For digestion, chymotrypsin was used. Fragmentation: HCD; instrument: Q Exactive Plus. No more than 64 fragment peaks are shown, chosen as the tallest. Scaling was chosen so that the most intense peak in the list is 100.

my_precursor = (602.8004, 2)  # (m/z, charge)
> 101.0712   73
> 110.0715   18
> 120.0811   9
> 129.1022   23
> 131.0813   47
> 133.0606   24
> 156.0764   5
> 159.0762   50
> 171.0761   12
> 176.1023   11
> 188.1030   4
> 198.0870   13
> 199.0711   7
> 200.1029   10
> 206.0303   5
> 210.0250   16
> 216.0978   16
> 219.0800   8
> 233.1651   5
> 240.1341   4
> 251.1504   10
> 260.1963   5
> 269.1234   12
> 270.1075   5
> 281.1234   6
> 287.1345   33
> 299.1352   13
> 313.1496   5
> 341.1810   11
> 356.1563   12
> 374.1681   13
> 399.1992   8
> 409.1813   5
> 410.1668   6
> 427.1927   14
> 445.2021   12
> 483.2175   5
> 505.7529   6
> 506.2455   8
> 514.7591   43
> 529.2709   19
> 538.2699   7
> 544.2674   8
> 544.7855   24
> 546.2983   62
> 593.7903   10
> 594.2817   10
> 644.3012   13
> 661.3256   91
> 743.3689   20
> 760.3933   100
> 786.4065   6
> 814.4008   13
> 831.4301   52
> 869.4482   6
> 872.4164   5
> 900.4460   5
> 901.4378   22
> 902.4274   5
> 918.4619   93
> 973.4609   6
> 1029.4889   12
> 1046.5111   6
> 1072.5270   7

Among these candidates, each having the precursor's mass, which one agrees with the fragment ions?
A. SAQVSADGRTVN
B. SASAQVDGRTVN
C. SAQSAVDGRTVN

It is C, SAQSAVDGRTVN. Tally of matched b and y ions: 11 for A, 11 for B and 15 for C.

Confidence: 99%
Annotated peaks: y1 = 133.0606 | y5 = 546.2983 | y6 = 661.3256 | y7 = 760.3933 | y8 = 831.4301 | y9 = 918.4619 | y10 = 1046.5111 | b2 = 159.0762 | b3 = 287.1345 | b4 = 374.1681 | b5 = 445.2021 | b6 = 544.2674 | b9 = 872.4164 | b10 = 973.4609 | b11 = 1072.5270 | y5-NH3 = 529.2709 | y6-NH3 = 644.3012 | y7-NH3 = 743.3689 | y8-NH3 = 814.4008 | y9-H2O = 900.4460 | y9-NH3 = 901.4378 | y10-NH3 = 1029.4889 | y10-H2O^2 = 514.7591 | b3-H2O = 269.1234 | b3-NH3 = 270.1075 | b4-H2O = 356.1563 | b5-H2O = 427.1927 | a2 = 131.0813 | precursor-H2O^2 = 593.7903 | precursor-NH3^2 = 594.2817 | internal QS-CO = 188.1030 | internal QS-H2O = 198.0870 | internal AQ = 200.1029 | internal QS = 216.0978 | immonium Q = 101.0712